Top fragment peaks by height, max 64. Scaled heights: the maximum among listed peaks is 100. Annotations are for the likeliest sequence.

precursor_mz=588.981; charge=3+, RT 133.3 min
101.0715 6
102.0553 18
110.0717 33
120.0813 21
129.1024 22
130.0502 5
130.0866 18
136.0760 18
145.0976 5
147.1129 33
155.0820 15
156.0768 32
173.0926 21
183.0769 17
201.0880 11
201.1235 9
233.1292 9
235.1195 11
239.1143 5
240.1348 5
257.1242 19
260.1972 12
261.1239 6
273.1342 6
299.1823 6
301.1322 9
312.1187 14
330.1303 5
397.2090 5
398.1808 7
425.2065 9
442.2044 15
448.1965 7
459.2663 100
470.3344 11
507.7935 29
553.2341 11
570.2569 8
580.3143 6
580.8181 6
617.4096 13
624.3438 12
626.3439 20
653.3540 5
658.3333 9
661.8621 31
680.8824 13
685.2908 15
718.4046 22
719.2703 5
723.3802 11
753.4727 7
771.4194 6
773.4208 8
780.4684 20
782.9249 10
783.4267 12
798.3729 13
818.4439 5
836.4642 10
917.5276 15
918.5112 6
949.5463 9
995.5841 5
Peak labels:
156.0768  y1
257.1242  y2
442.2044  y4
685.2908  y6
798.3729  y7
626.3439  y11²⁺
661.8621  y12²⁺
718.4046  y13²⁺
782.9249  y14²⁺
818.4439  y15²⁺
201.0880  b2
330.1303  b3
239.1143  y2-H2O
553.2341  y5-NH3
183.0769  b2-H2O
312.1187  b3-H2O
425.2065  b4-H2O
723.3802  b7-H2O
836.4642  b8-H2O
949.5463  b9-H2O
102.0553  a1
173.0926  a2
299.1823  int. AAR
101.0715  imm. Q
110.0717  imm. H
783.4267  y14²⁺ iso1
Possible sequences: {"EAELAARILLDQGQTH": "near certain"}
Modifications: none

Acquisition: The biological material was derived from Homo sapiens. Sample details: method: Q Exactive, LC-MS/MS. Frag. method: HCD.